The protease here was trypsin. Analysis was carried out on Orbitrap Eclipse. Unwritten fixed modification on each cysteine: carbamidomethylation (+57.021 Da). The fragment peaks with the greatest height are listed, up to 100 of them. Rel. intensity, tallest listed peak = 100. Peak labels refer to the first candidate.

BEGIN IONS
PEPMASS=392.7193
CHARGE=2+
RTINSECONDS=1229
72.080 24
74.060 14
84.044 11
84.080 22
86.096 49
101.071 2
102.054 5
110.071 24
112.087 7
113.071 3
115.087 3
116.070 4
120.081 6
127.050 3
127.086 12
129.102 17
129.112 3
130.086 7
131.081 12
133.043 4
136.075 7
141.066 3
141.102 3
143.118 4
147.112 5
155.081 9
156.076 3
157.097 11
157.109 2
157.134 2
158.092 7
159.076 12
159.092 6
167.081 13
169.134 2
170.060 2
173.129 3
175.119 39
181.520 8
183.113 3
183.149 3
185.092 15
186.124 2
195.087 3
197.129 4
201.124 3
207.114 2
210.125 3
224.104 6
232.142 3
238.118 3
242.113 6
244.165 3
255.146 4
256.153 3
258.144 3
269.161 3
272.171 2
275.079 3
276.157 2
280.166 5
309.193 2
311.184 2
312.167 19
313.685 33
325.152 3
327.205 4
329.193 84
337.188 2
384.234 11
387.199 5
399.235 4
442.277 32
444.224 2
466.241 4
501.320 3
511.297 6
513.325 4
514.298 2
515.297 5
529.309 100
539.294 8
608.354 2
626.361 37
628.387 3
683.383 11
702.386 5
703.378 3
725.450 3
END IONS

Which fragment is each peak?
175.119 -> y1, 232.142 -> y2, 329.193 -> y3, 442.277 -> y4, 529.309 -> y5, 626.361 -> y6, 313.685 -> y6^2, 683.383 -> y7, 159.076 -> b2, 157.109 -> y1-H2O, 158.092 -> y1-NH3, 311.184 -> y3-H2O, 312.167 -> y3-NH3, 511.297 -> y5-H2O, 256.153 -> y5-H2O^2, 608.354 -> y6-H2O, 141.066 -> b2-H2O, 238.118 -> b3-H2O, 325.152 -> b4-H2O, 74.060 -> a1, 131.081 -> a2, 127.086 -> internal-GP-CO, 155.081 -> internal-GP, 157.097 -> internal-PS-CO, 167.081 -> internal-PS-H2O, 173.129 -> internal-SL-CO, 183.113 -> internal-SL-H2O, 185.092 -> internal-PS, 201.124 -> internal-SL, 224.104 -> internal-GPS-H2O, 242.113 -> internal-GPS, 86.096 -> immonium L/I, 112.087 -> immonium R-NH3, 129.112 -> immonium R

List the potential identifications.
TGPSLPGR [0.99]

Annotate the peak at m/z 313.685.
Ion: y6^2. m/z: 313.685. Corresponds to the last 6 residues (PSLPGR), charge 2+.